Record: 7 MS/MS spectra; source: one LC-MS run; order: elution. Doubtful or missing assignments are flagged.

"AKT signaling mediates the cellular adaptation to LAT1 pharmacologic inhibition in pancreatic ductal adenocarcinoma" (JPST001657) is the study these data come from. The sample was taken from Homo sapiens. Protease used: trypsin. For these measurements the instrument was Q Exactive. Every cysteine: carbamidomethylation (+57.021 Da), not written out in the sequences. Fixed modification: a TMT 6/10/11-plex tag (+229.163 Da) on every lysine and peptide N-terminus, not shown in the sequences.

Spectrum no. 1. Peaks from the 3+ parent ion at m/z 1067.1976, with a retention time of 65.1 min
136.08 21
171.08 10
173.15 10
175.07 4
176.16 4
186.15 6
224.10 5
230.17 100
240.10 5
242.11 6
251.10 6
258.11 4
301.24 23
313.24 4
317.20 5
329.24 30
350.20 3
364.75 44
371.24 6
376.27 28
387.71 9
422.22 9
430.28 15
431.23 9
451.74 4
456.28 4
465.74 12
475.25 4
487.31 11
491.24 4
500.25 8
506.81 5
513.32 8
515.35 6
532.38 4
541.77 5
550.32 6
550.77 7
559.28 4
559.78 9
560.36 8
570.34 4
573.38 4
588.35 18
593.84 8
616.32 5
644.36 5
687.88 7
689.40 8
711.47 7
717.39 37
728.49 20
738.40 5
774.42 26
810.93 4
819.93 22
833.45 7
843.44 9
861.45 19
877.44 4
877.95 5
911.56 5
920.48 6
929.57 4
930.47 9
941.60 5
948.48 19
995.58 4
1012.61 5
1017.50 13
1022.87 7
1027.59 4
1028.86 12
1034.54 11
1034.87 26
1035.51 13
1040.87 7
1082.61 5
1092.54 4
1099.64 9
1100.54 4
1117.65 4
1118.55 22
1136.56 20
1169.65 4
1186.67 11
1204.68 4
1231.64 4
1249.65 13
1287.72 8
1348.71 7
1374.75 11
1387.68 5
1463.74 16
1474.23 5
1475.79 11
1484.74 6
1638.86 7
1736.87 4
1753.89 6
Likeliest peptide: VTGTEGSSSTLVDYTSTSSTGGS[+79.9663]PVRK (strong)
Share of listed intensity explained: 74%; Species: Homo sapiens
Peaks accounted for: 376.27: y1, 532.38: y2, 728.49: y4, 364.75: y4++, 329.24: b1, 430.28: b2, 487.31: b3, 588.35: b4, 717.39: b5, 774.42: b6, 861.45: b7, 948.48: b8, 1035.51: b9, 1136.56: b10, 1249.65: b11, 1348.71: b12, 1463.74: b13, 515.35: y2-NH3, 711.47: y4-NH3, 911.56: y7-H3PO4, 456.28: y7-H3PO4++, 1012.61: y8-H3PO4, 506.81: y8-H3PO4++, 1099.64: y9-H3PO4, 550.32: y9-H3PO4++, 1186.67: y10-H3PO4, 593.84: y10-H3PO4++, 1287.72: y11-H3PO4, 644.36: y11-H3PO4++, 1374.75: y12-H3PO4, 687.88: y12-H3PO4++, 1475.79: y13-H3PO4, 738.40: y13-H3PO4++, 1638.86: y14-H3PO4, 819.93: y14-H3PO4++, 1753.89: y15-H3PO4, 877.44: y15-H3PO4++, 570.34: b4-H2O, 843.44: b7-H2O, 930.47: b8-H2O, 1017.50: b9-H2O, 1118.55: b10-H2O, 1231.64: b11-H2O, 301.24: a1, 560.36: a4, 689.40: a5, 833.45: a7, 920.48: a8, 1034.54: precursor-H3PO4+++, 175.07: internal SS, 136.08: Y immonium, 230.17: intact tag, 877.95: y15-H3PO4++ iso1, 1034.87: precursor-H3PO4+++ iso1

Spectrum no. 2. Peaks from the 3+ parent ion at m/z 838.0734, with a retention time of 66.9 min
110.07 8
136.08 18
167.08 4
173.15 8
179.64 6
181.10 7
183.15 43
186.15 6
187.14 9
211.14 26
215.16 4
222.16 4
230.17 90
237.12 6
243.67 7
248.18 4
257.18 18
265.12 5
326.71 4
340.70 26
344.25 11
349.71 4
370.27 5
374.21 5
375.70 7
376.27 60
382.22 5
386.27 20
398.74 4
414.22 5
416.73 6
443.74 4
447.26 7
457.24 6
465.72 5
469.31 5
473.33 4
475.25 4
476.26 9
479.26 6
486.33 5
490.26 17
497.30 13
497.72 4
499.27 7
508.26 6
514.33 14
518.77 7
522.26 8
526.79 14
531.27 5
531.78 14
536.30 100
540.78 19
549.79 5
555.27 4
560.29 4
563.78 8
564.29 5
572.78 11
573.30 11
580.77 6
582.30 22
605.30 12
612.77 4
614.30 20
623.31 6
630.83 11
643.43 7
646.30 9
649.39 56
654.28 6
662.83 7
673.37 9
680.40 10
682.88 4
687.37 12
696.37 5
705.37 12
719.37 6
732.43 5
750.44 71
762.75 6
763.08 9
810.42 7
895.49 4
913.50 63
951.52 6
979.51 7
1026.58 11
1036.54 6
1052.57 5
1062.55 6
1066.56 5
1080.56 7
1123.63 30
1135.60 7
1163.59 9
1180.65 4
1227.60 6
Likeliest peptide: RQPS[+79.9663]M[+15.9949]SETM[+15.9949]PLYTLCK (strong)
Share of listed intensity explained: 57%; Species: Homo sapiens
Peaks accounted for: 376.27: y1, 536.30: y2, 649.39: y3, 750.44: y4, 913.50: y5, 1026.58: y6, 1123.63: y7, 386.27: b1, 514.33: b2, 732.43: y4-H2O, 895.49: y5-H2O, 497.30: b2-NH3, 680.40: b4-H3PO4, 340.70: b4-H3PO4++, 414.22: b5-H3PO4++, 497.72: b6-H2O++, 522.26: b7-H3PO4++, 572.78: b8-H3PO4++, 612.77: b8-H2O++, 646.30: b9-H3PO4++, 486.33: a2, 183.15: internal PL-CO, 211.14: internal PL, 237.12: internal YT-CO, 265.12: internal YT, 374.21: internal PLY, 475.25: internal PLYT, 136.08: Y immonium, 230.17: intact tag

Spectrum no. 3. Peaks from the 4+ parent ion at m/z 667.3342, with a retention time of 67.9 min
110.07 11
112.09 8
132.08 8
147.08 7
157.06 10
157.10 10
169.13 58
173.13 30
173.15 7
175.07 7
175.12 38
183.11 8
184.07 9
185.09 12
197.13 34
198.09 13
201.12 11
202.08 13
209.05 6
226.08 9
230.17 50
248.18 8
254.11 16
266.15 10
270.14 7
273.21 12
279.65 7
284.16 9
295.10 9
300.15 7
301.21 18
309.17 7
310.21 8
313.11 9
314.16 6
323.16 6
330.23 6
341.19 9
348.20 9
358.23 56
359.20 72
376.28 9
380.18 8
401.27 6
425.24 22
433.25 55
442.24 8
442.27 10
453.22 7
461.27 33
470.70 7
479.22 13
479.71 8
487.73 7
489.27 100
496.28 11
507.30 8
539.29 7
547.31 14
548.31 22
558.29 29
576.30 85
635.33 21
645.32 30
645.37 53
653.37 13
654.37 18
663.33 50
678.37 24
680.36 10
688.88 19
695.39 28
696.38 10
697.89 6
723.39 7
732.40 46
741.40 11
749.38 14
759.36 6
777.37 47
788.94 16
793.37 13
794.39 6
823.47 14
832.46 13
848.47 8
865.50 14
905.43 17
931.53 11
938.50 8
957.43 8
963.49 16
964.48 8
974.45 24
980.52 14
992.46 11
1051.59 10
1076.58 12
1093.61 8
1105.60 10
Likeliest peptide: AGMSSNQSISSPVLDAVPRT[+79.9663]PSR (very strong)
Share of listed intensity explained: 76%; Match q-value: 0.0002; Species: Homo sapiens
Peaks accounted for: 175.12: y1, 359.20: y3, 793.37: y6, 301.21: b1, 358.23: b2, 489.27: b3, 576.30: b4, 663.33: b5, 777.37: b6, 905.43: b7, 992.46: b8, 341.19: y3-H2O, 442.24: y4-H3PO4, 695.39: y6-H3PO4, 348.20: y6-H3PO4++, 865.50: y8-H3PO4, 433.25: y8-H3PO4++, 980.52: y9-H3PO4, 1093.61: y10-H3PO4, 547.31: y10-H3PO4++, 645.37: y12-H3PO4++, 688.88: y13-H3PO4++, 732.40: y14-H3PO4++, 788.94: y15-H3PO4++, 832.46: y16-H3PO4++, 558.29: b4-H2O, 645.32: b5-H2O, 759.36: b6-H2O, 974.45: b8-H2O, 273.21: a1, 330.23: a2, 461.27: a3, 548.31: a4, 635.33: a5, 749.38: a6, 147.08: internal SS-CO, 157.06: internal SS-H2O, 157.10: internal SP-CO, 169.13: internal PV-CO, 173.13: internal SI-CO, 175.07: internal SS, 183.11: internal SI-H2O, 184.07: internal SN-H2O, 185.09: internal SP, 197.13: internal PV, 201.12: internal SI, 202.08: internal SN, 266.15: internal SPV-H2O, 284.16: internal SPV, 300.15: internal LDA, 310.21: internal PVL, 425.24: internal PVLD, 496.28: internal PVLDA, 112.09: R-NH3 immonium, 230.17: intact tag

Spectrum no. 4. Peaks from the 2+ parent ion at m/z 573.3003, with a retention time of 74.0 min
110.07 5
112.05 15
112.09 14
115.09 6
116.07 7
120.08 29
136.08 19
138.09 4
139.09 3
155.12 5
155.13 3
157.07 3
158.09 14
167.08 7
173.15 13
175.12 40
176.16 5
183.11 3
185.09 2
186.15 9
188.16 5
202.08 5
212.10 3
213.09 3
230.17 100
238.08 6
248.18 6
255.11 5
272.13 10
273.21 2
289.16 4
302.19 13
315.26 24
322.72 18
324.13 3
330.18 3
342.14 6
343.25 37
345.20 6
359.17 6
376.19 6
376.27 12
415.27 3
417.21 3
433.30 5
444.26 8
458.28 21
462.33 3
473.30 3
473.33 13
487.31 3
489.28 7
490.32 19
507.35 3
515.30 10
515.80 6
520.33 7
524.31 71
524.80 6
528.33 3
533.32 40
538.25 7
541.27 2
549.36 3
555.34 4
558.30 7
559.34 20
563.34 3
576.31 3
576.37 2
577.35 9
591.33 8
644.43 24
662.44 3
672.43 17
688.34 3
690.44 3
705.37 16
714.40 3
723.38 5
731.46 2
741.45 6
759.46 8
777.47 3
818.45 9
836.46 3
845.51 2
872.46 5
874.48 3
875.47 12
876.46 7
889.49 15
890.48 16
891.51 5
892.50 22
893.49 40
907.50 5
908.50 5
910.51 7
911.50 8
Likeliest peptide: LFS[+79.9663]ISNR (very strong)
Share of listed intensity explained: 43%; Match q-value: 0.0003; Species: Homo sapiens
Peaks accounted for: 175.12: y1, 289.16: y2, 376.19: y3, 489.28: y4, 343.25: b1, 490.32: b2, 158.09: y1-NH3, 272.13: y2-NH3, 359.17: y3-NH3, 558.30: y5-H3PO4, 705.37: y6-H3PO4, 559.34: b3-H3PO4, 672.43: b4-H3PO4, 759.46: b5-H3PO4, 315.26: a1, 462.33: a2, 524.31: precursor-H3PO4++, 112.09: R-NH3 immonium, 120.08: F immonium, 230.17: intact tag

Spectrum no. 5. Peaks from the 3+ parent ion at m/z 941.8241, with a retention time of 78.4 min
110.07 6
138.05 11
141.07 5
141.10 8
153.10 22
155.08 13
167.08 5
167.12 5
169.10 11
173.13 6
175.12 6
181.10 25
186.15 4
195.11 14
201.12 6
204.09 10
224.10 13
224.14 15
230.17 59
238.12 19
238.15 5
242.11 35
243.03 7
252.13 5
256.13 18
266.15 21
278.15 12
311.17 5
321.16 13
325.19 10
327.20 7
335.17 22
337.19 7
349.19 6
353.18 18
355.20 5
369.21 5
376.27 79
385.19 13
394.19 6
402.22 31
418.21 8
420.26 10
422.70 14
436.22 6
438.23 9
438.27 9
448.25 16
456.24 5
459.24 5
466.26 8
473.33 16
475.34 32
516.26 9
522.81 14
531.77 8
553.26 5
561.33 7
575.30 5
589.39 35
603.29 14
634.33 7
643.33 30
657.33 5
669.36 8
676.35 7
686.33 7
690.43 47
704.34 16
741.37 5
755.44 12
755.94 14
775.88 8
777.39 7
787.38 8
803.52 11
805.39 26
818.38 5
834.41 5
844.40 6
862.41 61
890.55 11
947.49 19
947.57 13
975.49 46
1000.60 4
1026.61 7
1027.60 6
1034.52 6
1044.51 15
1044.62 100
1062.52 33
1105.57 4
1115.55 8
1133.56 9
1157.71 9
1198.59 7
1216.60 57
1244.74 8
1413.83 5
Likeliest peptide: GDGGSTTGLSAT[+79.9663]PPASLPGSLTNVK (very strong)
Share of listed intensity explained: 71%; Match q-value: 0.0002; Species: Homo sapiens
Peaks accounted for: 376.27: y1, 475.34: y2, 589.39: y3, 690.43: y4, 803.52: y5, 890.55: y6, 947.57: y7, 1044.62: y8, 522.81: y8++, 1157.71: y9, 1244.74: y10, 755.44: y13++, 402.22: b2, 459.24: b3, 516.26: b4, 603.29: b5, 704.34: b6, 805.39: b7, 862.41: b8, 975.49: b9, 1062.52: b10, 1133.56: b11, 1026.61: y8-H2O, 1027.60: y8-NH3, 686.33: b6-H2O, 787.38: b7-H2O, 844.40: b8-H2O, 1044.51: b10-H2O, 1115.55: b11-H2O, 1216.60: b12-H3PO4, 575.30: a5, 676.35: a6, 777.39: a7, 834.41: a8, 1034.52: a10, 1105.57: a11, 141.10: internal PA-CO, 155.08: internal PG, 167.12: internal PP-CO, 169.10: internal PA, 173.13: internal LS-CO, 195.11: internal PP, 201.12: internal LS, 224.10: internal PGS-H2O, 238.12: internal PAS-H2O, 242.11: internal PGS, 256.13: internal PAS, 266.15: internal PPA, 353.18: internal PPAS, 355.20: internal SLPG, 369.21: internal PASL, 456.24: internal PGSLT, 466.26: internal PPASL, 230.17: intact tag, 755.94: y13++ iso1

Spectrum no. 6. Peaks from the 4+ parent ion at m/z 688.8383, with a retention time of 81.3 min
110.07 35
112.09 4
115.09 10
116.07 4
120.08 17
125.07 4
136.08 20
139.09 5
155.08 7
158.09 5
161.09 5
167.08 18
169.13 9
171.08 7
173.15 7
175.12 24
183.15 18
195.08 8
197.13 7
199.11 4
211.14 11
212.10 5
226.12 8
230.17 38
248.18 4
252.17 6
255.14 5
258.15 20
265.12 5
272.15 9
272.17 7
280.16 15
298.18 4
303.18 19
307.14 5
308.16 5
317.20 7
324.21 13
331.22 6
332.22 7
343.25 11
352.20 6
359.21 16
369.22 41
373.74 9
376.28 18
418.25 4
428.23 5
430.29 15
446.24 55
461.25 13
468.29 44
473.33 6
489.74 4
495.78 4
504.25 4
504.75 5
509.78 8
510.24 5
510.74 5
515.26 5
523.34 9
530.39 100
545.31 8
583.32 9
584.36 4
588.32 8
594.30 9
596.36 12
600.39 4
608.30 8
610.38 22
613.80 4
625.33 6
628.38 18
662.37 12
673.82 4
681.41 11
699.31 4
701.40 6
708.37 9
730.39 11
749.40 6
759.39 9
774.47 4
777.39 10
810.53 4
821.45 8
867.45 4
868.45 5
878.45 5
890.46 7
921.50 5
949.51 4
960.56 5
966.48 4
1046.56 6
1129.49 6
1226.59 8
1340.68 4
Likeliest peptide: ESPFSTSAS[+79.9663]PLLSGSQHFDVPPR (moderate); or ESPFSTS[+79.9663]ASPLLSGSQHFDVPPR (very weak)
Species: Homo sapiens
Peaks accounted for for the first candidate: 175.12: y1, 272.17: y2, 369.22: y3, 468.29: y4, 583.32: y5, 730.39: y6, 867.45: y7, 1226.59: y11, 613.80: y11++, 359.21: b1, 446.24: b2, 777.39: b5, 878.45: b6, 158.09: y1-NH3, 255.14: y2-NH3, 352.20: y3-NH3, 489.74: y8-NH3++, 428.23: b2-H2O, 759.39: b5-H2O, 331.22: a1, 418.25: a2, 749.40: a5, 110.07: H immonium, 112.09: R-NH3 immonium, 120.08: F immonium, 230.17: intact tag

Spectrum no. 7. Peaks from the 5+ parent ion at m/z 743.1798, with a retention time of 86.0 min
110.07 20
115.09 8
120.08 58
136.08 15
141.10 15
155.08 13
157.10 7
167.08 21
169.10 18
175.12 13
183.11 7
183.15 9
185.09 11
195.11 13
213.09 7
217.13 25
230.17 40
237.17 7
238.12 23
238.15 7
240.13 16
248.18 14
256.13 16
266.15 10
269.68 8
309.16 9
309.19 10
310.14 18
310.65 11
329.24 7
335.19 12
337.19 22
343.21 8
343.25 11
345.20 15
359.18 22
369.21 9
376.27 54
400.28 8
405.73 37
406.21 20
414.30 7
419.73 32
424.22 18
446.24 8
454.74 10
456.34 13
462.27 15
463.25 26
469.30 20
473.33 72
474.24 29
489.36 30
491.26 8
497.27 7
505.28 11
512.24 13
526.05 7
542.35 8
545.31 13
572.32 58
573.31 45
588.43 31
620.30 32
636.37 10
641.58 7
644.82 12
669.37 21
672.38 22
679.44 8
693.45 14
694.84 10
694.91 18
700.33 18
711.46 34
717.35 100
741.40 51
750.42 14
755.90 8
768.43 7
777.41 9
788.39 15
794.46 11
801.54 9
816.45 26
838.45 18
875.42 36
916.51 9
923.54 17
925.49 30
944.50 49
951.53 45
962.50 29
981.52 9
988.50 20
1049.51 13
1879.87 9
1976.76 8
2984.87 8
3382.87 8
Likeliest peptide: DEVVS[+79.9663]PLPSALQGPSGSLSAPPAASVISAPPSSSSR (strong)
Share of listed intensity explained: 36%; Species: Homo sapiens
Peaks accounted for: 175.12: y1, 620.30: y6, 310.65: y6++, 717.35: y7, 359.18: y7++, 788.39: y8, 875.42: y9, 988.50: y10, 755.90: y16++, 345.20: b1, 474.24: b2, 573.31: b3, 672.38: b4, 1049.51: b7, 700.33: y7-NH3, 741.40: b5-H3PO4, 838.45: b6-H3PO4, 951.53: b7-H3PO4, 446.24: a2, 545.31: a3, 238.12: internal PSA-H2O, 240.13: internal PAA, 256.13: internal PSA, 266.15: internal APP, 337.19: internal APPA, 369.21: internal LPSA, 424.22: internal PPAAS, 497.27: internal PSALQ, 230.17: intact tag